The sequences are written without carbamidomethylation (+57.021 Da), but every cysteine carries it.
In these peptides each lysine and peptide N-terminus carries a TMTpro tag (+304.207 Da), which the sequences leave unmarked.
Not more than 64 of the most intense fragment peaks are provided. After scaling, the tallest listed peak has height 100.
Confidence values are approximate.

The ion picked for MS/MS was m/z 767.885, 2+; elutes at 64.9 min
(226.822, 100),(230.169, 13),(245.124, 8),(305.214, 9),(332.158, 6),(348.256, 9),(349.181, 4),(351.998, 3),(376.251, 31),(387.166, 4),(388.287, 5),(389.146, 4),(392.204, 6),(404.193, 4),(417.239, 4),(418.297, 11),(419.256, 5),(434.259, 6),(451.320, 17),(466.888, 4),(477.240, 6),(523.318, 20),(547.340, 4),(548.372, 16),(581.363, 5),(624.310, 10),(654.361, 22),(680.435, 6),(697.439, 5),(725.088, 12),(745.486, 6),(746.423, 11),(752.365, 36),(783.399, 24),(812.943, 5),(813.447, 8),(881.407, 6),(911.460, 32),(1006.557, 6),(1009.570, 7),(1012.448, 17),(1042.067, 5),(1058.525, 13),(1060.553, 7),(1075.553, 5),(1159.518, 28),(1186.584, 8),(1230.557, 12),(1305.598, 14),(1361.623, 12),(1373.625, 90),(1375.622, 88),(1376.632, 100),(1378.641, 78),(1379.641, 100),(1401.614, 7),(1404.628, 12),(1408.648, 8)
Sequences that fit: {"AFMEQFQSSR": 0.99}
PTMs: only the fixed ones; Share of listed intensity explained: 27%; Cleavages seen: 7 of 9; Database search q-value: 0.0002; Protein match: Uncharacterized protein (Bd0718, Q6MPX1); Observed mass: 1533.755 Da; Residues the ladder does not order: S8-R10
Fragment annotation: 349.181 (y_3); 477.240 (y_4); 624.310 (y_5); 752.365 (y_6); 881.407 (y_7); 1012.448 (y_8); 1159.518 (y_9); 376.251 (b_1); 523.318 (b_2); 654.361 (b_3); 783.399 (b_4); 911.460 (b_5); 1058.525 (b_6); 1186.584 (b_7); 245.124 (y_2-NH3); 332.158 (y_3-NH3); 348.256 (a_1); 389.146 (MEQ internal); 404.193 (QFQ internal); 305.214 (whole tag)

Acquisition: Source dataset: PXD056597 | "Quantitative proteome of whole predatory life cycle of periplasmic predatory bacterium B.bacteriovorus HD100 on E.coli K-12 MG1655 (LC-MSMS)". Sample species: Bdellovibrio bacteriovorus HD100. Sample conditions: strain: HD100 and K-12 MG1655; material: cell pellet; genotype: wild type; medium: Ca/HEPES buffer. Proteins were digested with trypsin. Instrument for these spectra: Orbitrap Fusion Lumos.